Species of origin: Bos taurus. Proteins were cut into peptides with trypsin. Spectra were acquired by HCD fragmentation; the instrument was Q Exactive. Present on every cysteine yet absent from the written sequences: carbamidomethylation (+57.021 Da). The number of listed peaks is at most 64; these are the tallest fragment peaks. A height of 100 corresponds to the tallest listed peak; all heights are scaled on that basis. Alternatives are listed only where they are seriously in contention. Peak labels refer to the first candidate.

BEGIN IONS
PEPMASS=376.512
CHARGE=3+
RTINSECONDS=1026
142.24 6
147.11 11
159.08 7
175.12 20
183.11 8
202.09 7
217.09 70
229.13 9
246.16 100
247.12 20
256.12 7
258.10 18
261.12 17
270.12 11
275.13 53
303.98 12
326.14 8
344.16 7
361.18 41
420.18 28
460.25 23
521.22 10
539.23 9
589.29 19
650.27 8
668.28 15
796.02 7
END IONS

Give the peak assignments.
175.12 [y1 +R], 246.16 [y2 +A], 361.18 [y3 +D], 460.25 [y4 +V], 589.29 [y5 +E], 275.13 [b2 +HH], 539.23 [b4 +YT], 270.12 [b4(2+)], 668.28 [b5 +E], 229.13 [y2-NH3], 344.16 [y3-NH3], 420.18 [b3-H2O], 521.22 [b4-H2O], 261.12 [b4-H2O(2+)], 650.27 [b5-H2O]

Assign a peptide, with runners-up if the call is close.
HHYTEVDAR (confidence 0.99)

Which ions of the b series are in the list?
b2, b4 and b5.